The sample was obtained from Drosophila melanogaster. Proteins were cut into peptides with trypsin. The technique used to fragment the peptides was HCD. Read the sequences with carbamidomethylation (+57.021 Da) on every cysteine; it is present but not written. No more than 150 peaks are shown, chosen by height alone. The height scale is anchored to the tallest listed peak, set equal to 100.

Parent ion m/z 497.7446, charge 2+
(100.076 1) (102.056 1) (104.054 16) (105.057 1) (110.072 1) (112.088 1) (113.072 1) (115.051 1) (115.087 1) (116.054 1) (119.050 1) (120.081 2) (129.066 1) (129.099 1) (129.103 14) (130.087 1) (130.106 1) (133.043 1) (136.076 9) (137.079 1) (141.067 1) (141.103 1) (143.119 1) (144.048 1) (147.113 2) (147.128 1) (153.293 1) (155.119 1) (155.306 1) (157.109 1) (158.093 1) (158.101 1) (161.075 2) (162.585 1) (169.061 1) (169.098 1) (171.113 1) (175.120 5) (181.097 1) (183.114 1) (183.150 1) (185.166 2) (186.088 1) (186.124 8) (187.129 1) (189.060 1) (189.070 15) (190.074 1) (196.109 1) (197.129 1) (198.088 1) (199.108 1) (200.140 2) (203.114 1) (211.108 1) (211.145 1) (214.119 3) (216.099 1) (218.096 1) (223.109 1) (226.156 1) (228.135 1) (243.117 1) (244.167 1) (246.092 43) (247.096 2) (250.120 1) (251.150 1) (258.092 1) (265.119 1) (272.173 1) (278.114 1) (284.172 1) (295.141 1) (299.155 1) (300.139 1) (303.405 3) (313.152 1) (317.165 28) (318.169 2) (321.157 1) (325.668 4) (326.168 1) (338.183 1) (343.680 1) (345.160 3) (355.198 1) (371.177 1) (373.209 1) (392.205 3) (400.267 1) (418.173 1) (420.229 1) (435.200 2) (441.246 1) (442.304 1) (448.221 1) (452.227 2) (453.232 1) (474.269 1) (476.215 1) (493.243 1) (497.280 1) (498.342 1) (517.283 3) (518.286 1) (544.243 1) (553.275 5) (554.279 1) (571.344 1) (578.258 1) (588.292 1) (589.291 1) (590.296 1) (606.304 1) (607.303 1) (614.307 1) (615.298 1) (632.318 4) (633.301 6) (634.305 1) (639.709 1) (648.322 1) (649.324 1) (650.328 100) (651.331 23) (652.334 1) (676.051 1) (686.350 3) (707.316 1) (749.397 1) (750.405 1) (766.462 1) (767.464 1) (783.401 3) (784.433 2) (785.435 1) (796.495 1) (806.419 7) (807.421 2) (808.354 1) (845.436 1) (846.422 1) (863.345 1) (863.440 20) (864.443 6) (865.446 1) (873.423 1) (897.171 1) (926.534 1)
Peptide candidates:
  MGGVPTNYR - confident, 99%
PTMs: none
Elemental formula: C42H67N13O13S
Monoisotopic mass: 993.4702 Da
Precursor mass error: +4.5 ppm
Share of listed intensity explained: 76%
Backbone bonds with an ion: 8 of 8
Residues the ladder does not order: none
Fragment ions: 104.054: immonium M, 105.057: immonium M+i, 112.088: immonium R-NH3, 115.051: int(GG), 136.076: immonium Y, 137.079: immonium Y+i, 157.109: y1-H2O, 158.093: y1-NH3, 161.075: a2, 171.113: int(PT-CO), 175.120: y1, 181.097: int(PT-H2O), 189.070: b2, 190.074: b2+i, 197.129: int(VP), 198.088: int(TN-H2O), 199.108: int(PT), 214.119: int(GGV), 216.099: int(TN), 218.096: a3, 246.092: b3, 247.096: b3+i, 250.120: int(NY-CO), 278.114: int(NY), 295.141: int(PTN-H2O), 313.152: int(PTN), 317.165: a4, 318.169: a4+i, 321.157: y2-NH3, 325.668: y5²⁺, 326.168: y5²⁺+i, 338.183: y2, 345.160: b4, 355.198: int(GVPT), 435.200: y3-NH3, 452.227: y3, 453.232: y3+i, 476.215: int(PTNY), 553.275: y4, 554.279: y4+i, 632.318: y5-H2O, 633.301: y5-NH3, 634.305: y5-NH3+i, 650.328: y5, 651.331: y5+i, 652.334: y5+2i, 749.397: y6, 750.405: y6+i, 806.419: y7, 807.421: y7+i, 845.436: y8-H2O, 846.422: y8-NH3, 863.440: y8, 864.443: y8+i, 865.446: y8+2i